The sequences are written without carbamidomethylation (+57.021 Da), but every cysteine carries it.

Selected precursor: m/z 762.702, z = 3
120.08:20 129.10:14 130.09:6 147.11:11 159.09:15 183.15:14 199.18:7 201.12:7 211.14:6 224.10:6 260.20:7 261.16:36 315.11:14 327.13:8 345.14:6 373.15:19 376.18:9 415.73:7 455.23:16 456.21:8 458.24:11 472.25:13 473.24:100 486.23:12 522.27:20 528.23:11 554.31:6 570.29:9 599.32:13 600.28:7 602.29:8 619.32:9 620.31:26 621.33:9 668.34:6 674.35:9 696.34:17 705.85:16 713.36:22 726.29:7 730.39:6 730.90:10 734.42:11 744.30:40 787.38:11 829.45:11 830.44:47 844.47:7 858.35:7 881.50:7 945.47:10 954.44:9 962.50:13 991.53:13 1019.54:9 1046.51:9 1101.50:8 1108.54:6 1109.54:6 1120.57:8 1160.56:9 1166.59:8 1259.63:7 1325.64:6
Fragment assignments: 147.11 is y_1 +K, 261.16 is y_2 +N, 376.18 is y_3 +N[Deamidated], 473.24 is y_4 +P, 620.31 is y_5 +F, 830.44 is y_7 +PI, 415.73 is y_7²⁺, 945.47 is y_8 +D, 1046.51 is y_9 +T, 1160.56 is y_10 +N, 1259.63 is y_11 +V, 787.38 is y_14²⁺ +PGC, 373.15 is b_3 +WAD, 486.23 is b_4 +I, 599.32 is b_5 +L, 713.36 is b_6 +N, 129.10 is y_1-H2O, 130.09 is y_1-NH3, 455.23 is y_4-H2O, 456.21 is y_4-NH3, 696.34 is b_6-NH3, 1108.54 is b_10-H2O, 458.24 is a_4, 183.15 is int. PI-CO, 211.14 is int. PI, 315.11 is int. PGC, 327.13 is int. PN[Deamidated]N, 528.23 is int. PGCVN, 570.29 is int. PIFPN[Deamidated], 120.08 is imm(F), 159.09 is imm(W), 1109.54 is b_10-H2O M+1
Rank 1: WADILNPGCVNTDPIFPN[Deamidated]NK 95%; alternatively WADILNPGCVNTDPIFPNN[Deamidated]K 5%
Mods: deamidation on N18
Chemical formula: C102H152N26O32S
Calculated monoisotopic mass: 2285.0787 Da
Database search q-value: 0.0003
Species: Pisum sativum
Residues the ladder does not order: W1-D3, P7-C9, P14-I15

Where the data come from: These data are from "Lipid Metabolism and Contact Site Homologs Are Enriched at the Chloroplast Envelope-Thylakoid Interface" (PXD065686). The sample is from Lathyrus oleraceus. Experimental condition: material: chloroplast membrane fraction; extract: sucrose gradient membrane fraction, in-gel tryptic digest. Proteins were proteolysed with trypsin. Instrument: Orbitrap Eclipse.